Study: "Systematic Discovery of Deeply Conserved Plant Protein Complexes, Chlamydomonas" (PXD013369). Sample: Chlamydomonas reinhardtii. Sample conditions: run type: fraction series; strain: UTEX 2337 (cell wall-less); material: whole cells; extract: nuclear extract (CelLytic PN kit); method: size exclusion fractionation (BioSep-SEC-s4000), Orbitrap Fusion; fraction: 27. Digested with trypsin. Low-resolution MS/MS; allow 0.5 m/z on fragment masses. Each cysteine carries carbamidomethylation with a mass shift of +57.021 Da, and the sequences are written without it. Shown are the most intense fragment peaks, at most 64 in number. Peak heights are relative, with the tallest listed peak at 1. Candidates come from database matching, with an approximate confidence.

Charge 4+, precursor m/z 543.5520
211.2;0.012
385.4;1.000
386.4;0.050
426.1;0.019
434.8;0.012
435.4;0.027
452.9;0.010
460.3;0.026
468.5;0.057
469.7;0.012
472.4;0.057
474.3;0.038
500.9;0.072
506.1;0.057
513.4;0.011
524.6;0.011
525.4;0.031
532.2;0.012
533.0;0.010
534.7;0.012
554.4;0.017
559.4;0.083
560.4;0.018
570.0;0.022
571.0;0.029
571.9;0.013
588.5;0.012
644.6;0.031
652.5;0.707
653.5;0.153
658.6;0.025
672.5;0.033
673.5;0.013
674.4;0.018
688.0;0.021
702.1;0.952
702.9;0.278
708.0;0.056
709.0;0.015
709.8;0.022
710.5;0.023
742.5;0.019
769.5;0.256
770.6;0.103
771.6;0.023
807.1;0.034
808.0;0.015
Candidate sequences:
1. VVGMHFMHPAPVVPLVELAK	probable, 90%
Monoisotopic mass: 2170.1795 Da
Mass error: -0.3 ppm
Bonds covered: 5 of 19
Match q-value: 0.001
Protein: 3-hydroxybutyryl-CoA dehydrogenase (CHLRE_12g534350v5, A0A2K3D509)
Protein positions: 137-156
Protein's organism: Chlamydomonas reinhardtii
Stretches of unproven order: V1-V12, E17-K20
Ions assigned:
ion	m/z
y7^2	385.4
y4	460.3
y5	559.4
y5 M+1	560.4
b12^2	652.5
y6	672.5
y6 M+1	673.5
b13^2	702.1
y7	769.5
y7 M+1	770.6
b15^2	807.1